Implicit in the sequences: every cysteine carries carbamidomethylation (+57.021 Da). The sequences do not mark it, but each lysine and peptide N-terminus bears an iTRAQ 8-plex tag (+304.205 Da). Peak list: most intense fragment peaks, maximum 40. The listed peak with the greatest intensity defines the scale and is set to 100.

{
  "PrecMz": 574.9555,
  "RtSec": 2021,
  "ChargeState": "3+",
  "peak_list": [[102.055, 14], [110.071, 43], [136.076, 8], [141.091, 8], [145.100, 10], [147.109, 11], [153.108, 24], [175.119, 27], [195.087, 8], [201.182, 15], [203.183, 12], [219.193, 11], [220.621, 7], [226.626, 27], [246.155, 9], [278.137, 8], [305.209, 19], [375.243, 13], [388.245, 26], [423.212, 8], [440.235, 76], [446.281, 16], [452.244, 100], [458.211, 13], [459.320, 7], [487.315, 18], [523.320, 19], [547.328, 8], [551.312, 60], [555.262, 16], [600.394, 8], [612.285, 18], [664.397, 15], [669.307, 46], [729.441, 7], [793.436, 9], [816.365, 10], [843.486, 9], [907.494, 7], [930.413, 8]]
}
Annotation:
175.119  y1 +R
246.155  y2 +A
440.235  y4 +GH
220.621  y4++
555.262  y5 +D
278.137  y5++
612.285  y6 +G
669.307  y7 +G
816.365  y8 +F
930.413  y9 +N
452.244  b1 +M[Oxidation]
551.312  b2 +V
664.397  b3 +L
793.436  b4 +E
907.494  b5 +N
423.212  y4-NH3
487.315  b2-CH4SO
729.441  b4-CH4SO
843.486  b5-CH4SO
523.320  a2
195.087  int. GH
102.055  Imm-E
110.071  Imm-H
305.209  whole tag
Rank 1: M[Oxidation]VLENFGGDGHAR (confidence 99%)
Mods: oxidation on M1
Molecular formula: C66[13C]7H115N22[15N]O23S
Share of listed intensity explained: 72%
Bonds covered: 11 of 12
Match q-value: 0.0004

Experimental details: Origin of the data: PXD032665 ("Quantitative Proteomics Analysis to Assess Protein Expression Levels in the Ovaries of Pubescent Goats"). The sample was taken from Capra hircus. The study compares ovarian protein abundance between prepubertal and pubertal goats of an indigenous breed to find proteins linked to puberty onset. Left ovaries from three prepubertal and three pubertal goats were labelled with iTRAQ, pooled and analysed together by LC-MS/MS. Enzyme used for proteolysis: trypsin. The peptides were measured on Q Exactive HF.